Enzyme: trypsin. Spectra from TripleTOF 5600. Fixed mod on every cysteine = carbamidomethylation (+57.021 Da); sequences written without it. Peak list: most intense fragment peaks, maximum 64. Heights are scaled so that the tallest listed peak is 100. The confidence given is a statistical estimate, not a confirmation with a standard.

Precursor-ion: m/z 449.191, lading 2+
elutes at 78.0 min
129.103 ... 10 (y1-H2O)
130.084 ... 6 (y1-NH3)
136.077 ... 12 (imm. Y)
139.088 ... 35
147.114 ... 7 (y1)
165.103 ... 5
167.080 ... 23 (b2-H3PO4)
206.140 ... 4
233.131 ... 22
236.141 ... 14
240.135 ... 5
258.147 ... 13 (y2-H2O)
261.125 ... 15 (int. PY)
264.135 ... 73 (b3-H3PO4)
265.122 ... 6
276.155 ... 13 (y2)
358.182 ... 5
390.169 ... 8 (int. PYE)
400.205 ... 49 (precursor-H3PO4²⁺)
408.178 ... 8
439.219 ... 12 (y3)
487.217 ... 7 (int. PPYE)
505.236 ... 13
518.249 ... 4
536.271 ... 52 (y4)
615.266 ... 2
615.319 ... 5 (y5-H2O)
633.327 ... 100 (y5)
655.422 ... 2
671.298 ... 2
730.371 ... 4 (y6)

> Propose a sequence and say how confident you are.
S(ph)PPPYEK
Estimated probability: 99%

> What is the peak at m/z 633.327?
That's y5 at m/z 633.327, in other words the last 5 residues (PPYEK), charge 1+.

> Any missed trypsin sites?
The peptide contains none.

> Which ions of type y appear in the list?
y1, y2, y3, y4, y5 and y6.

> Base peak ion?
The peak at m/z 633.327 comes from y5, that is, the last 5 residues (PPYEK), charge 1+.